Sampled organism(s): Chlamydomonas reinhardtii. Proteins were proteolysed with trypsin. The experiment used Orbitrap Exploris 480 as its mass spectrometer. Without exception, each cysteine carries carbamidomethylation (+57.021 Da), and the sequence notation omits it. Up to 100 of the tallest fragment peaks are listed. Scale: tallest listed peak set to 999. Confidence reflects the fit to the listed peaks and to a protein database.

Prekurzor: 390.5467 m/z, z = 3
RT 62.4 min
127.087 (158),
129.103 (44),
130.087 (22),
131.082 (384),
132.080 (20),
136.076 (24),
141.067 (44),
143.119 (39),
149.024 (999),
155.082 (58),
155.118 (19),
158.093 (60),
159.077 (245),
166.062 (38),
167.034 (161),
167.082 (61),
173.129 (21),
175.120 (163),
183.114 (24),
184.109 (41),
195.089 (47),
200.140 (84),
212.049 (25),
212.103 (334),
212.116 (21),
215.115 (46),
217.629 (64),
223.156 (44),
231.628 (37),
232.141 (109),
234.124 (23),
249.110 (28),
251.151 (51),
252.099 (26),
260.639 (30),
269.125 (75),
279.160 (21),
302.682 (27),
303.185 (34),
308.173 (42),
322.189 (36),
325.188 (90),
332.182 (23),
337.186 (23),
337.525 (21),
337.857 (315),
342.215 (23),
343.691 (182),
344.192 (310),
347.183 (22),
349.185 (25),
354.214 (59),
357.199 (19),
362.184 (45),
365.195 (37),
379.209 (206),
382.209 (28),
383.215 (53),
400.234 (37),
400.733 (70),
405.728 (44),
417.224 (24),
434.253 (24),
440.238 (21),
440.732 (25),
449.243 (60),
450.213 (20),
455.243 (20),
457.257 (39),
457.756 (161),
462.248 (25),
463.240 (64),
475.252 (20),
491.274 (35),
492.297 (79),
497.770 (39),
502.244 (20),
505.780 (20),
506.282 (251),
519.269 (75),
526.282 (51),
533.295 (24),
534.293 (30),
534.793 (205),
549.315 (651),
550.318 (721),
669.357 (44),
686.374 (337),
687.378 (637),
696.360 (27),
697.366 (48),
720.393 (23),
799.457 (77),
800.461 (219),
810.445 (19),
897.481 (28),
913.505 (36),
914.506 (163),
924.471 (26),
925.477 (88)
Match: TGPNLHGLFGR picked at isotope +1 [high, 90%]; or SAPARRGGGAGGR [very low, 5%]
More than one sequence is compatible with the scan.
Modified residues: none; Matched intensity: 63%
What each peak is, taking the likeliest candidate: 131.082 a2; 141.067 b2-H2O; 158.093 y1-NH3; 159.077 b2; 175.120 y1; 215.115 y2-NH3; 232.141 y2; 269.125 internal GPN; 308.173 internal LHG; 325.188 internal PNL; 337.525 y9 3+; 337.857 y9 3+ isotope; 343.691 y6 2+; 344.192 y6 2+ isotope; 362.184 y3-NH3; 365.195 internal NLH; 379.209 y3; 382.209 internal GPNL; 400.234 y7 2+; 400.733 y7 2+ isotope; 455.243 internal HGLF; 457.257 y8 2+; 457.756 y8 2+ isotope; 462.248 internal PNLH; 492.297 y4; 505.780 y9 2+; 506.282 y9 2+ isotope; 519.269 internal PNLHG; 534.293 y10 2+; 534.793 y10 2+ isotope; 549.315 y5; 550.318 y5 isotope; 669.357 y6-NH3; 686.374 y6; 687.378 y6 isotope; 799.457 y7; 800.461 y7 isotope; 913.505 y8; 914.506 y8 isotope